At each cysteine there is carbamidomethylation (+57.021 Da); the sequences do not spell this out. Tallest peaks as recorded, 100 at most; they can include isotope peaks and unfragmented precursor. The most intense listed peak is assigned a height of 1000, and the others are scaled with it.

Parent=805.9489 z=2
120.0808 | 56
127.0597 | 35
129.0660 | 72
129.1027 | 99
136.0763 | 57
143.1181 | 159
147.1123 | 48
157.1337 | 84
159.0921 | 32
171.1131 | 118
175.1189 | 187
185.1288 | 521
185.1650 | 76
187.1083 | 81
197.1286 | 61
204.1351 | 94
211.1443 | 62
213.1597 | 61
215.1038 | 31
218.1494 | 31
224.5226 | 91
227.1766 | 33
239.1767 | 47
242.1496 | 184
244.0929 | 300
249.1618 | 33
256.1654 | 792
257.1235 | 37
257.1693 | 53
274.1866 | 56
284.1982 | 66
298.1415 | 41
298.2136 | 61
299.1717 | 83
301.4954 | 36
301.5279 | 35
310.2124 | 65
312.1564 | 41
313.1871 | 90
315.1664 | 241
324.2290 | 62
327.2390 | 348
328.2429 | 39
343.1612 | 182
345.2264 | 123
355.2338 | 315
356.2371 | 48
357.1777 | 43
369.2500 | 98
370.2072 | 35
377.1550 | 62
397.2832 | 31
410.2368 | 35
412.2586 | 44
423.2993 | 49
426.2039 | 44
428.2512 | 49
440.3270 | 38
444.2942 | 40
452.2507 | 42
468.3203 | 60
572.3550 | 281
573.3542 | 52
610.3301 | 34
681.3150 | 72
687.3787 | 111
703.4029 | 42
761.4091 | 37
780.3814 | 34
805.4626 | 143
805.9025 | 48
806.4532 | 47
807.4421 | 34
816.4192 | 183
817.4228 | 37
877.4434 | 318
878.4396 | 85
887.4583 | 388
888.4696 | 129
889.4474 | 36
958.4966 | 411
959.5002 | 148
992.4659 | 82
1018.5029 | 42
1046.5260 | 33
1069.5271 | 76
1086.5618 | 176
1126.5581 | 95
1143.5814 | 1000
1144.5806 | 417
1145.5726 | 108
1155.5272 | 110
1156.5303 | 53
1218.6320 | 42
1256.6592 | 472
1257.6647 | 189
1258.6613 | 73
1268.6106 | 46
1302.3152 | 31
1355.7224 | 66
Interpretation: LAAVLGQAAEDQVAVR (prob. 99%)
Modified residues: none
Elemental formula: C69H119N21O23
Calculated monoisotopic mass: 1609.8788 Da
Precursor error: +2.8 ppm
Intensity explained: 65%
Measured neutral mass: 1609.883 Da
Peak annotations: 175.1189: y1 +R; 274.1866: y2 +V; 345.2264: y3 +A; 444.2942: y4 +V; 572.3550: y5 +Q; 687.3787: y6 +D; 816.4192: y7 +E; 887.4583: y8 +A; 958.4966: y9 +A; 1086.5618: y10 +Q; 1143.5814: y11 +G; 1256.6592: y12 +L; 1355.7224: y13 +V; 185.1288: b2 +LA; 256.1654: b3 +A; 355.2338: b4 +V; 468.3203: b5 +L; 1069.5271: y10-NH3; 1126.5581: y11-NH3; 157.1337: a2; 327.2390: a4; 143.1181: internal AV-CO; 171.1131: internal AV; 185.1650: internal VL-CO; 213.1597: internal VL; 242.1496: internal AAV; 257.1235: internal GQA; 284.1982: internal AVL; 299.1717: internal LGQ; 370.2072: internal LGQA; 257.1693: b3 iso1; 328.2429: a4 iso1; 356.2371: b4 iso1; 573.3542: y5 iso1; 817.4228: y7 iso1; 888.4696: y8 iso1; 959.5002: y9 iso1; 1144.5806: y11 iso1; 1257.6647: y12 iso1; 1258.6613: y12 iso2
Likely also present: GADVIYDPVGGDAYAK, 2+, precursor 805.89. Ions: 129.0660: b2; 147.1123: y1; 218.1494: y2; 244.0929: b3; 343.1612: b4; 452.2507: y4; 877.4434: y9; 992.4659: y10; 1155.5272: y11; 1268.6106: y12

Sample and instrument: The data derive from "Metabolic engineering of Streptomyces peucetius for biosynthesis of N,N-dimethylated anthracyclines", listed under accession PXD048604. The sample analysed here came from Streptomyces peucetius subsp. caesius. Protein digestion was performed with trypsin. Fragmentation was carried out by HCD, with Q Exactive HF as the instrument.